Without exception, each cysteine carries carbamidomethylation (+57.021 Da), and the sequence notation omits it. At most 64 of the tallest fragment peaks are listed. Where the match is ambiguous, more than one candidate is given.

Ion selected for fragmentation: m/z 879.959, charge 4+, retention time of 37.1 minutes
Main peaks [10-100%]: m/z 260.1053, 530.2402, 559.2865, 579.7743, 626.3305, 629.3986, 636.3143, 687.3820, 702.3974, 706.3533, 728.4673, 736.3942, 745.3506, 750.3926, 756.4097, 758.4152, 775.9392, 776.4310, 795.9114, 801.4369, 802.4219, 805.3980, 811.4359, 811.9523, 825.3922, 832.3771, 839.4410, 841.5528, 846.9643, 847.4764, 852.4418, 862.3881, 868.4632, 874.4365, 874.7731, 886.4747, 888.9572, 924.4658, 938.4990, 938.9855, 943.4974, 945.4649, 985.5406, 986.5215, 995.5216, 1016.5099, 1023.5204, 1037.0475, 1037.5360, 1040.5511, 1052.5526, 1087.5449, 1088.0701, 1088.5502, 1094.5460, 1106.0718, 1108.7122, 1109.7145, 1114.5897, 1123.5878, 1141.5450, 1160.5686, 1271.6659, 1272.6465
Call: GVTLLHVDREVANADWVLDAAGTQVQAGDAVVAR [strong, 90%]
Mods: none
Chemical formula: C152H246N46O50
Intensity explained: 27%
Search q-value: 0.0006
Species: Myxococcus xanthus
Precursor neutral mass: 3515.807 Da
Order not shown by the fragments: G1-D15, L18-D19, G22-Q24, G28-R34
Matched peaks: y(9) = 886.4747, b(18)-17^2 = 986.5215, y(8) = 758.4152, y(7) = 687.3820, b(15)^2 = 795.9114, b(17)^2 = 938.4990, b(16)^2 = 888.9572, y(10) = 985.5406, b(20)^2 = 1088.0701, b(19)^2 = 1052.5526, b(21)^2 = 1123.5878, b(21)-18^2 = 1114.5897, y(9)-18 = 868.4632, y(13) = 1271.6659
Looks chimeric with: LILRPPLAEDLDGFAALSADPESAR (3+, m/z 879.80): y(5) = 559.2865, y(7) = 745.3506, y(8) = 832.3771, y(9) = 945.4649, y(10) = 1016.5099, y(11) = 1087.5449

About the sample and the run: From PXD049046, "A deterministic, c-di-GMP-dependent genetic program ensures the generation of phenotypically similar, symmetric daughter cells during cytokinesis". Source organism: Myxococcus xanthus. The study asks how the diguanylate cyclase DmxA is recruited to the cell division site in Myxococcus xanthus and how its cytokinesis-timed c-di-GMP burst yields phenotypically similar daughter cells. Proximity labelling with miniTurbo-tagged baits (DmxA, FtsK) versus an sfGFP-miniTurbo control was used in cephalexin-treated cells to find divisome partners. The sample was digested using trypsin. Fragmentation by HCD; spectra measured on Orbitrap Exploris 480.